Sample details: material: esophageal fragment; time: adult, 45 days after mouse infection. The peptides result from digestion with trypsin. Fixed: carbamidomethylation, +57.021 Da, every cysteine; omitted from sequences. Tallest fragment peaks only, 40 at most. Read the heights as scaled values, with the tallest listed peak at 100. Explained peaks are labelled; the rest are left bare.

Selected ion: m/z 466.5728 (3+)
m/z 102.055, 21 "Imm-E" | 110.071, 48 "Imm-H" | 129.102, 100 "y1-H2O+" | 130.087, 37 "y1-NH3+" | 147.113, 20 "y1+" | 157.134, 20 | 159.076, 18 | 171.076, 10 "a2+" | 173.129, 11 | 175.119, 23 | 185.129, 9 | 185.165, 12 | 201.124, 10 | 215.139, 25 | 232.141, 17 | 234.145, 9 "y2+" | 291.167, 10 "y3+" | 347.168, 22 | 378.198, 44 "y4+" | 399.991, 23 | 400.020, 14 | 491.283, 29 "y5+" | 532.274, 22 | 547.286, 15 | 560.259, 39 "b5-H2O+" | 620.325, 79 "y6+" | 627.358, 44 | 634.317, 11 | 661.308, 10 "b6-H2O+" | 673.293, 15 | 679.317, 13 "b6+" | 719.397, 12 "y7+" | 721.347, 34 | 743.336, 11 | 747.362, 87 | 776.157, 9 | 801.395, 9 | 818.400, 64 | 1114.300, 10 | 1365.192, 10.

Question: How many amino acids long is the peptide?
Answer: Residues: 13.

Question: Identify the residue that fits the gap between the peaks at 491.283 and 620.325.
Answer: The residue mass of glutamate (E) is 129.043, which matches the gap of 129.042.

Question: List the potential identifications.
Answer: (pyro)-QSNKHTVELSGSK (prob. 99%)

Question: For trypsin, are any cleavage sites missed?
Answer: 1, on the C-terminal side of K4.